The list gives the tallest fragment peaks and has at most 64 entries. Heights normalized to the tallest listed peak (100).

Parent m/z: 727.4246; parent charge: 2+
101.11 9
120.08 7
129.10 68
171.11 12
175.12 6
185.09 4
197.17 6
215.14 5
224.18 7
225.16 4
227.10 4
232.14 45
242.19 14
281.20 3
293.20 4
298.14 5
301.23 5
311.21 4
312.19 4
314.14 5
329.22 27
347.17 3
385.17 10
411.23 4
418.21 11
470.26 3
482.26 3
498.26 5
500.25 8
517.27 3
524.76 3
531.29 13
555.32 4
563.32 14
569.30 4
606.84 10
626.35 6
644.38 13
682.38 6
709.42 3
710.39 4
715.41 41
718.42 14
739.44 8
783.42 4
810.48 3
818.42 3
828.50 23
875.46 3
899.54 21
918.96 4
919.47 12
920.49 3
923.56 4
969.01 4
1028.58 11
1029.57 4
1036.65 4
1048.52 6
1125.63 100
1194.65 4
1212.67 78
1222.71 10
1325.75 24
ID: KLSPEAIALIADGR - 0.99
Modified residues: none
Chemical formula: C64H112N18O20
Bond coverage: 13 of 13
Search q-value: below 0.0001
Residues the ladder does not order: none
Fragment annotation:
101.11 9 a1
120.08 7 ?
129.10 68 ?
171.11 12 ?
175.12 6 y1
185.09 4 int SP
197.17 6 ?
215.14 5 ?
224.18 7 b2-H2O
225.16 4 b2-NH3
227.10 4 int PE
232.14 45 y2
242.19 14 b2
281.20 3 ?
293.20 4 ?
298.14 5 int PEA
301.23 5 a3
311.21 4 b3-H2O
312.19 4 b3-NH3
314.14 5 int SPE
329.22 27 b3
347.17 3 y3
385.17 10 int SPEA
411.23 4 int PEAI
418.21 11 y4
470.26 3 ?
482.26 3 int PEAIA
498.26 5 ?
500.25 8 ?
517.27 3 ?
524.76 3 ?
531.29 13 y5
555.32 4 b5
563.32 14 y11(2+)
569.30 4 ?
606.84 10 y12(2+)
626.35 6 b6
644.38 13 y6
682.38 6 ?
709.42 3 ?
710.39 4 ?
715.41 41 y7
718.42 14 prec-H2O(2+)
739.44 8 b7
783.42 4 ?
810.48 3 b8
818.42 3 ?
828.50 23 y8
875.46 3 ?
899.54 21 y9
918.96 4 ?
919.47 12 ?
920.49 3 ?
923.56 4 b9
969.01 4 ?
1028.58 11 y10
1029.57 4 ?
1036.65 4 b10
1048.52 6 ?
1125.63 100 y11
1194.65 4 y12-H2O
1212.67 78 y12
1222.71 10 b12
1325.75 24 y13

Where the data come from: Sample details: material: cells; genotype: wild type; treatment: electron donor: ethanol; dose: 20 mM; medium: sulfate basal medium with cobalt and vitamin B12; time: mid-exponential phase. Peptides were generated by digestion with trypsin. MS2 spectra: HCD, acquired on Orbitrap Exploris 480.